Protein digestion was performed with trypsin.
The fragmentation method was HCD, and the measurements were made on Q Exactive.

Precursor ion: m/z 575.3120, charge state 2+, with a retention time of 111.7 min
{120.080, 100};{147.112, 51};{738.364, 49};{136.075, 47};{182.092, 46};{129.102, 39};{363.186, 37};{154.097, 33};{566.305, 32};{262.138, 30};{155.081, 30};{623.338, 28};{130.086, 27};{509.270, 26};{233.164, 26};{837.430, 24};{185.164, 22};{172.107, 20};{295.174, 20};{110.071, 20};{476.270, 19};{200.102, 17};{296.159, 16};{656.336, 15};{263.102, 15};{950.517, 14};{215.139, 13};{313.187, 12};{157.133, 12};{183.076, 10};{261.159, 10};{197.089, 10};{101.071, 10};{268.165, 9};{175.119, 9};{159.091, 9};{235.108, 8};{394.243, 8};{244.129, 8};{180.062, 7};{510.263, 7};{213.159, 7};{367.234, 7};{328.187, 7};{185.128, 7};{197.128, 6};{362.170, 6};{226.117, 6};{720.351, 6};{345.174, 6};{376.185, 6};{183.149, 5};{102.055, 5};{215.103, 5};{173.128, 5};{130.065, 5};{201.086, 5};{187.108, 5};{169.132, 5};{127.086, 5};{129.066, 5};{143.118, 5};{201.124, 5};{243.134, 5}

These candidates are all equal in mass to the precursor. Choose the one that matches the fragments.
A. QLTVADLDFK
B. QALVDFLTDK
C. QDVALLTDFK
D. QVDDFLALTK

B

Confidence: 99%
Interpreted peaks:
a1: 101.071
immonium F: 120.080
y1-H2O: 129.102
y1-NH3: 130.086
y1: 147.112
AL-CO internal: 157.133
a2: 172.107
b2-H2O: 182.092
b2-NH3: 183.076
AL internal: 185.128
LV-CO internal: 185.164
VD-CO internal: 187.108
LT-H2O internal: 197.128
b2: 200.102
LV internal: 213.159
VD internal: 215.103
LT internal: 215.139
FL-CO internal: 233.164
DF-CO internal: 235.108
y2-H2O: 244.129
FL internal: 261.159
y2: 262.138
DF internal: 263.102
b3-H2O: 295.174
b3-NH3: 296.159
b3: 313.187
LVD internal: 328.187
y3-H2O: 345.174
VDF internal: 362.170
y3: 363.186
DFL internal: 376.185
b4-H2O: 394.243
y4: 476.270
b5-H2O: 509.270
precursor-H2O²⁺: 566.305
y5: 623.338
b6-H2O: 656.336
y6-H2O: 720.351
y6: 738.364
y7: 837.430
y8: 950.517